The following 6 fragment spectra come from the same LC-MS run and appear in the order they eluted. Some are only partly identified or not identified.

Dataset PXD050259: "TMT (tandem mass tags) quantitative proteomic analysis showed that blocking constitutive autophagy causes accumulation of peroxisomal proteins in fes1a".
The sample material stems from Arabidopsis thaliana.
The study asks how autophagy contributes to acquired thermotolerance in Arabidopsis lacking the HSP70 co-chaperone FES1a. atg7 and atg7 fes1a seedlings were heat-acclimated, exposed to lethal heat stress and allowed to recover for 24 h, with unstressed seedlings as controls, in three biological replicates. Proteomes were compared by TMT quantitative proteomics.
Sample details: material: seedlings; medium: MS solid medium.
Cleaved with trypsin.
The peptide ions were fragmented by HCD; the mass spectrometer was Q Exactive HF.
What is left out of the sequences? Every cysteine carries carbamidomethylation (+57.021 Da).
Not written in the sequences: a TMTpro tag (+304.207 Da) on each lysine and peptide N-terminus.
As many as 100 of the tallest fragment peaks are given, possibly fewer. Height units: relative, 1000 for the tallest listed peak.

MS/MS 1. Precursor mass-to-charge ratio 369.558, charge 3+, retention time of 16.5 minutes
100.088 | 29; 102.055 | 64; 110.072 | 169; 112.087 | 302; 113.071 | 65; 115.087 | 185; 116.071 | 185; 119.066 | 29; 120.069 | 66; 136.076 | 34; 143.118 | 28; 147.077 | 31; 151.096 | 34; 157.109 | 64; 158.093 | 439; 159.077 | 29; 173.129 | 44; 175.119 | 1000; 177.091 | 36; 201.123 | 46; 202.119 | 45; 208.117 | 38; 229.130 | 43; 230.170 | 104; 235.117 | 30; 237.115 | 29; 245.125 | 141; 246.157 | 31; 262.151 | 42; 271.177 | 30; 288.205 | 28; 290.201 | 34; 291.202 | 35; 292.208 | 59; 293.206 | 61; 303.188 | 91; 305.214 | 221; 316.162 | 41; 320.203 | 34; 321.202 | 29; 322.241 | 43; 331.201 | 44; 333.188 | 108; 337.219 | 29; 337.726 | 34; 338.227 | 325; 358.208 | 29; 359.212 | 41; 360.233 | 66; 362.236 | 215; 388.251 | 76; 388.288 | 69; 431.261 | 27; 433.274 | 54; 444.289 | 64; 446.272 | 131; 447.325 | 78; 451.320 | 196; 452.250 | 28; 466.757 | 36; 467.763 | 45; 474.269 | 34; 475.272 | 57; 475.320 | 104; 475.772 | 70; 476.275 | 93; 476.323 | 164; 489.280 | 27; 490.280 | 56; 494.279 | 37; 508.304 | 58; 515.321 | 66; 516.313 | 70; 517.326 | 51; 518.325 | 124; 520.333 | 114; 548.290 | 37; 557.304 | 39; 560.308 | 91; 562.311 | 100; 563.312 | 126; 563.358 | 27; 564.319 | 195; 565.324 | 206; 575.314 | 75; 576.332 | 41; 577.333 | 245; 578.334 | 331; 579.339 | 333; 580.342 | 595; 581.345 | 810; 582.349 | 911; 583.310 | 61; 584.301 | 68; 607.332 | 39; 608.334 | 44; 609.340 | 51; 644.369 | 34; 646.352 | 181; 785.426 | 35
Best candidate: RAELSAR
Assignment confidence: near certain, 98%
Mods: only the fixed ones
Formula: C40[13C]7H84N14[15N]2O14
Share of listed intensity explained: 25%
Peak annotations: 175.12 = y1+, 246.16 = y2+, 333.19 = y3+, 446.27 = y4+, 575.31 = y5+, 646.35 = y6+, 331.20 = b3++, 431.26 = b5++, 157.11 = y1-H2O+, 158.09 = y1-NH3+, 229.13 = y2-NH3+, 316.16 = y3-NH3+, 557.30 = y5-H2O+, 515.32 = b2-NH3+, 644.37 = b3-NH3+, 102.06 = E immonium, 112.09 = R-NH3 immonium, 305.21 = cleaved tag

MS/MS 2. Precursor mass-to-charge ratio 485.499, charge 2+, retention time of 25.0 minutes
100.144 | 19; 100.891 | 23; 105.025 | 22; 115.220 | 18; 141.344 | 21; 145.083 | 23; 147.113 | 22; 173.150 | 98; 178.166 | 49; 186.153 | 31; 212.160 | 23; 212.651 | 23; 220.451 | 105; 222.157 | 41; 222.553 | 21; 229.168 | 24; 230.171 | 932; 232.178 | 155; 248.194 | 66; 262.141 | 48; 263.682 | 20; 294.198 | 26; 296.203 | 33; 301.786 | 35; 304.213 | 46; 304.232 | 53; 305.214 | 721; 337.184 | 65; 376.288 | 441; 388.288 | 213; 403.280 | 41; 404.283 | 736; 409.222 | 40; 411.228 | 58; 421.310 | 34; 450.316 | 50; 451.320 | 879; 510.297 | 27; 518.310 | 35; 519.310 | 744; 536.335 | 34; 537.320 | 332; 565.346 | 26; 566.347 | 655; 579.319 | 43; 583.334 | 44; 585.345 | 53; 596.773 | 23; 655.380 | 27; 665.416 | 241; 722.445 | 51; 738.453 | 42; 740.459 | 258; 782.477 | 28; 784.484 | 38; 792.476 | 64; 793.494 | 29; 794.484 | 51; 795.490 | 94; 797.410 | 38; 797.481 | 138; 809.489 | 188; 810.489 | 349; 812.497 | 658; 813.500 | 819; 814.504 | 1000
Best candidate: none found

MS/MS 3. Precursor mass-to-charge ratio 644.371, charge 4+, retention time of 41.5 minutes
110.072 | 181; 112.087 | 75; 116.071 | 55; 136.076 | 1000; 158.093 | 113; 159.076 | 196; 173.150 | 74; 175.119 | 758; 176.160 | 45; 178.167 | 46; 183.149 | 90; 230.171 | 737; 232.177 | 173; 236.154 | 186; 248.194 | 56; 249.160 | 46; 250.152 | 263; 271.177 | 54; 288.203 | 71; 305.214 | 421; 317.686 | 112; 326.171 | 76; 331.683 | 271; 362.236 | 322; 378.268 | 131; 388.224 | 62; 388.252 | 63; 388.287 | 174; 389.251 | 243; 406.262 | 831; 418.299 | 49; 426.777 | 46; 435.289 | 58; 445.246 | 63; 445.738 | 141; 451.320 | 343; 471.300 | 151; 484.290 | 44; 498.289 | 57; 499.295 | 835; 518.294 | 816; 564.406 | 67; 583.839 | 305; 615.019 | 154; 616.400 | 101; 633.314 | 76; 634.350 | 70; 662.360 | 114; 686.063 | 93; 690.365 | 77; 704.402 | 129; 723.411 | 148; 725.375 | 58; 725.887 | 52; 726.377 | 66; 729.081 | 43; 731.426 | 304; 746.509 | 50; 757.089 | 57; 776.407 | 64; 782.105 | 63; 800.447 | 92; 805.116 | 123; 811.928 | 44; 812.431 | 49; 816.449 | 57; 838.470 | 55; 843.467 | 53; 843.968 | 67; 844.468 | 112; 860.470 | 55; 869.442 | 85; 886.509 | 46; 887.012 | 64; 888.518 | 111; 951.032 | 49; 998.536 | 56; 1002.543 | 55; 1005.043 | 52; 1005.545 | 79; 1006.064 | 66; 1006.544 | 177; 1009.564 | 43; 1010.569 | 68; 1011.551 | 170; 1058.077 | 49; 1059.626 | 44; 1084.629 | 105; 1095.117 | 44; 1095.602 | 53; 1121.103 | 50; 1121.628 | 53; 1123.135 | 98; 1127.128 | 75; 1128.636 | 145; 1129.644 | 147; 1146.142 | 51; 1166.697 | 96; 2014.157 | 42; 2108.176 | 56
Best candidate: unknown

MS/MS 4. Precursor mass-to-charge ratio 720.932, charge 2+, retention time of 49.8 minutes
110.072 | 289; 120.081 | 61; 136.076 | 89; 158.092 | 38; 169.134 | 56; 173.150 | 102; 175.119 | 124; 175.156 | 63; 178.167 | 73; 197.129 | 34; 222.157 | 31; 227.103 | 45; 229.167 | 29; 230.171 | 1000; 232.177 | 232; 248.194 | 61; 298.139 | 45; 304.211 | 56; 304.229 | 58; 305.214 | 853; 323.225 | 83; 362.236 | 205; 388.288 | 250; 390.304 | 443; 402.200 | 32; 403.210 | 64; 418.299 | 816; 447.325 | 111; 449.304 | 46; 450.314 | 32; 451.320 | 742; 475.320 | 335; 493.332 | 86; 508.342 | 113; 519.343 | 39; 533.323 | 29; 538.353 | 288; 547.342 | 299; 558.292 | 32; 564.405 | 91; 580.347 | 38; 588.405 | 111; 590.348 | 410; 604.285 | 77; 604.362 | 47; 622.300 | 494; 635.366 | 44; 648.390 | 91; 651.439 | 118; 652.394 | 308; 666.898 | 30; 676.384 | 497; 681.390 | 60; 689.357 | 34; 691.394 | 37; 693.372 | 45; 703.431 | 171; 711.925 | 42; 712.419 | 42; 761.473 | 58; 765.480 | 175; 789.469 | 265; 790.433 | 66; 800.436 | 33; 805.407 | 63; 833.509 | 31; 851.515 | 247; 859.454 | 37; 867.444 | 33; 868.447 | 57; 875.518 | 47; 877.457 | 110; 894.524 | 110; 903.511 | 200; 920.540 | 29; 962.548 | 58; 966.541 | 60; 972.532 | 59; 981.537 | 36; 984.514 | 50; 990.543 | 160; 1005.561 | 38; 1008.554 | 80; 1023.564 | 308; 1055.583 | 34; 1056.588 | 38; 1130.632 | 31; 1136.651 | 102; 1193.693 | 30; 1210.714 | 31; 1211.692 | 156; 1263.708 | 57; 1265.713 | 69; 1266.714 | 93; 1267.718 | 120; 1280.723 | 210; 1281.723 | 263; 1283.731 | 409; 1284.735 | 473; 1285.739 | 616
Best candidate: IEELNSK
Assignment confidence: very likely, 90%
Mods: only the fixed ones
Formula: C51[13C]14H111N11[15N]4O20
Share of listed intensity explained: 39%
Peak annotations: 451.32 = y1+, 538.35 = y2+, 652.39 = y3+, 765.48 = y4+, 894.52 = y5+, 1023.56 = y6+, 418.30 = b1+, 547.34 = b2+, 676.38 = b3+, 789.47 = b4+, 903.51 = b5+, 990.54 = b6+, 635.37 = y3-NH3+, 1005.56 = y6-H2O+, 972.53 = b6-H2O+, 390.30 = a1+, 519.34 = a2+, 648.39 = a3+, 761.47 = a4+, 875.52 = a5+, 962.55 = a6+, 711.93 = precursor-H2O++, 712.42 = precursor-NH3++, 305.21 = cleaved tag

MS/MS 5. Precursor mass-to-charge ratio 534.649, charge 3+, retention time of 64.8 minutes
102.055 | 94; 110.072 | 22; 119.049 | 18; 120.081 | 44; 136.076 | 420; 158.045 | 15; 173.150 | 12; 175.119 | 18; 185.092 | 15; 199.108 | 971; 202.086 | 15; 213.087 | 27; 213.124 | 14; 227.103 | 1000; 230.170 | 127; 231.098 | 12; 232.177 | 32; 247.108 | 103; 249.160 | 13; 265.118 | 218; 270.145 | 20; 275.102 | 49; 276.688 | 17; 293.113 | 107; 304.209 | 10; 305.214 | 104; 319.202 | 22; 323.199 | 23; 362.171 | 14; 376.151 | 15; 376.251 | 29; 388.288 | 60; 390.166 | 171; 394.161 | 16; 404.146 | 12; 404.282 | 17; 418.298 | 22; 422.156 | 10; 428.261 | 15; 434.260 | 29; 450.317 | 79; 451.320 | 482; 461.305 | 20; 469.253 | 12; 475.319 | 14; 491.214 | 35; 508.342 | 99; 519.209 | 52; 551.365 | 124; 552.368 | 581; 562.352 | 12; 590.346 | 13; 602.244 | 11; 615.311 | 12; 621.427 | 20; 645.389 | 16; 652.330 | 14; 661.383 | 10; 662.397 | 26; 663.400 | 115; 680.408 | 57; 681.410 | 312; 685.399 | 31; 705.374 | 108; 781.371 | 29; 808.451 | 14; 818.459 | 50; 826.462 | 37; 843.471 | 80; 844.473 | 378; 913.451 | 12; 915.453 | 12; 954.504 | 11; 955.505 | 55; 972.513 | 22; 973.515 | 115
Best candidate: AVDDLYIGK
Assignment confidence: very likely, 85%
Alternatives: none of these, long shot, 15%
Mods: only the fixed ones
Formula: C61[13C]14H122N12[15N]4O21
Share of listed intensity explained: 19%
Peak annotations: 451.32 = y1+, 508.34 = y2+, 621.43 = y3+, 376.25 = b1+, 475.32 = b2+, 590.35 = b3+, 705.37 = b4+, 818.46 = b5+, 562.35 = a3+, 136.08 = Y immonium, 305.21 = cleaved tag

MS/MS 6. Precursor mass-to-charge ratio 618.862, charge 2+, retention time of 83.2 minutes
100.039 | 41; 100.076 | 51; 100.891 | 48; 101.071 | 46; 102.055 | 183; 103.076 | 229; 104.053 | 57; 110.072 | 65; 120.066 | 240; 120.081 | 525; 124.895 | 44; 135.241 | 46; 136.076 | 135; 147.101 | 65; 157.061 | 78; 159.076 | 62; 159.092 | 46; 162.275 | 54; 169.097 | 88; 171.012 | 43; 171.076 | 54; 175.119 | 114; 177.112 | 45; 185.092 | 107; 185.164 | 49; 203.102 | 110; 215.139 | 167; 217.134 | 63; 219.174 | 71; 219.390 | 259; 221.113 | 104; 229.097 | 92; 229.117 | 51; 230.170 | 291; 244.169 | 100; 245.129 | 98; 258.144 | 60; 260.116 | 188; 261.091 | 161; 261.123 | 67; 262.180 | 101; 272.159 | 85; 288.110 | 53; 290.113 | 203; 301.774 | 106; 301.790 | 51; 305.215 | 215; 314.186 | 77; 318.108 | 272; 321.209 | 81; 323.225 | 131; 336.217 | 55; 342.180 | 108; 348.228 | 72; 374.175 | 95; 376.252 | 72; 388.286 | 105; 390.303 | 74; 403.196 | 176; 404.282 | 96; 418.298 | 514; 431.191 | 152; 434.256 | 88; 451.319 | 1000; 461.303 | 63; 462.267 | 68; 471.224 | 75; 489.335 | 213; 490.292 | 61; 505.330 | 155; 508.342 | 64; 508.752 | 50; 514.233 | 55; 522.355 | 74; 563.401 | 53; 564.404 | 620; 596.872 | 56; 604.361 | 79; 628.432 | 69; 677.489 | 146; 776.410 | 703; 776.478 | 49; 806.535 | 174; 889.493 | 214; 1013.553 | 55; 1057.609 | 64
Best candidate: not identified